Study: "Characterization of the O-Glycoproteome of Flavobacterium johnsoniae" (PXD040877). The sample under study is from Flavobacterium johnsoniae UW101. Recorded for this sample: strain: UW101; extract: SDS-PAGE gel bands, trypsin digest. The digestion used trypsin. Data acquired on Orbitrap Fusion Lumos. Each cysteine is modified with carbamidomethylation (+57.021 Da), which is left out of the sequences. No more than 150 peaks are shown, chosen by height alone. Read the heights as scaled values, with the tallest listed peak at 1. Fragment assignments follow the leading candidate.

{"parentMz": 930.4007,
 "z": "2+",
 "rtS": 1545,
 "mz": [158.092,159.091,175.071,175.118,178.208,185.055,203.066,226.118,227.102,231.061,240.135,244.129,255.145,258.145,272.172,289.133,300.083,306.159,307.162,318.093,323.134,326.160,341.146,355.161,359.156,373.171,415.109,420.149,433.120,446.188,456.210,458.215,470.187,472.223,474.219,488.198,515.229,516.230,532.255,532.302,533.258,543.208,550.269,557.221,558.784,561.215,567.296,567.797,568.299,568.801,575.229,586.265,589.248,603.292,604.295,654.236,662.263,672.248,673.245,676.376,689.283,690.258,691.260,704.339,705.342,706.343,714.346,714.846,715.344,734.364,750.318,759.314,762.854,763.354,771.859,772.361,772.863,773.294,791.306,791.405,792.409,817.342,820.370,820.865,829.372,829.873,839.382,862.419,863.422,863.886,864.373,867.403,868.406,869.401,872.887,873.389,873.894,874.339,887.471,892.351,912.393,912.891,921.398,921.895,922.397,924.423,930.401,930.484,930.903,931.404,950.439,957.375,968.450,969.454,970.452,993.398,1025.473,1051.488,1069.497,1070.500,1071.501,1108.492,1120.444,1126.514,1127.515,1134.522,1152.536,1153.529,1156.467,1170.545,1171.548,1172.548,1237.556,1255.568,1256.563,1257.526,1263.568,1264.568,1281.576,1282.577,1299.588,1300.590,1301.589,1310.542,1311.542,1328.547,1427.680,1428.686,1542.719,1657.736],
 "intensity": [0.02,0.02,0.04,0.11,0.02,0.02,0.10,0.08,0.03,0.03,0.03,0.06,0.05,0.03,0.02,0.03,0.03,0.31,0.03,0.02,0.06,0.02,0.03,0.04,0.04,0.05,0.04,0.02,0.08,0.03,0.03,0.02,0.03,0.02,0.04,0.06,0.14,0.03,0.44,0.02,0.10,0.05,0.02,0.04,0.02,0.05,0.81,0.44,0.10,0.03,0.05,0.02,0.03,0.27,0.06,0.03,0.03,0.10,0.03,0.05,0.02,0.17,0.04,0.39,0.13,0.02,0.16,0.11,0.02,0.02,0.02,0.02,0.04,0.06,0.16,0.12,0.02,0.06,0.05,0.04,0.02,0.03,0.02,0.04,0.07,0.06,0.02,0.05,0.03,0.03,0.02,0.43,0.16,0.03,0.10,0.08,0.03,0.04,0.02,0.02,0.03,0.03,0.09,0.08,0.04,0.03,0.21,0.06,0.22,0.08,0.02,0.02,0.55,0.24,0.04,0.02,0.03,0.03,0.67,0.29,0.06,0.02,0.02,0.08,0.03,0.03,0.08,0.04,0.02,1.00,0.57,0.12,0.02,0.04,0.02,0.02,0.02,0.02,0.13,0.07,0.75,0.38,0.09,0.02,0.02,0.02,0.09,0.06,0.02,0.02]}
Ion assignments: y1 +R 175.12; y2 +M 306.16; y4 +PE 532.26; y5 +A 603.29; y6 +T 704.34; y7 +Y 867.40; y8 +T 968.45; y9 +T 1069.50; y10 +T 1170.55; y11 +E 1299.59; y12 +K 1427.68; y12²⁺ 714.35; y13 +D 1542.72; y13²⁺ 771.86; y14 +N(deam) 1657.74; y14²⁺ 829.37; y15²⁺ +S 872.89; b2 +DS 203.07; b3 +N(deam) 318.09; b4 +D 433.12; b5 +K 561.22; b6 +E 690.26; b7 +T 791.31; b8 +T 892.35; b9 +T 993.40; b10 +Y 1156.47; b12 +TA 1328.55; y1-NH3 158.09; y2-NH3 289.13; y4-NH3 515.23; y5-NH3 586.27; y8-H2O 950.44; y9-H2O 1051.49; y10-H2O 1152.54; y11-H2O 1281.58; y13-H2O²⁺ 762.85; y14-H2O²⁺ 820.37; y14-NH3²⁺ 820.87; y15-H2O²⁺ 863.89; y15-NH3²⁺ 864.37; b2-H2O 185.06; b3-H2O 300.08; b4-H2O 415.11; b5-H2O 543.21; b6-H2O 672.25; b7-H2O 773.29; b8-H2O 874.34; b9-H2O²⁺ 488.20; b12-H2O 1310.54; a2 175.07; a6 662.26; precursor-H2O²⁺ 921.40; precursor²⁺ 930.40; internal PE 227.10; internal N(deam)D 231.06; internal KE-H2O 240.14; internal DK 244.13; internal KE 258.15; internal DKE-H2O 355.16; internal N(deam)DK 359.16; internal DKE 373.17; internal SN(deam)DK 446.19; internal DKET 474.22; y2 iso1 307.16; y4-NH3 iso1 516.23; y4 iso1 533.26; y5 iso1 604.30; b6-H2O iso1 673.25; b6 iso1 691.26; y6 iso1 705.34; y6 iso2 706.34; y12²⁺ iso1 714.85; y12²⁺ iso2 715.34; y13-H2O²⁺ iso1 763.35; y13²⁺ iso1 772.36; y13²⁺ iso2 772.86; y14²⁺ iso1 829.87; y7 iso1 868.41; y15²⁺ iso1 873.39; y15²⁺ iso2 873.89; precursor-H2O²⁺ iso1 921.90; precursor-H2O²⁺ iso2 922.40; precursor²⁺ iso1 930.90; precursor²⁺ iso2 931.40; y8 iso1 969.45; y8 iso2 970.45; y9 iso1 1070.50; y9 iso2 1071.50; y10 iso1 1171.55; y10 iso2 1172.55; y11-H2O iso1 1282.58; y11 iso1 1300.59; y11 iso2 1301.59; b12-H2O iso1 1311.54; y12 iso1 1428.69
Proposed sequence: DSN(deam)DKETTTYTAPEMR (firm)
Bond coverage: 14 of 15
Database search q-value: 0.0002
From protein: Hypothetical lipoprotein (Fjoh_0823, A5FLQ8)
Residues: 208-223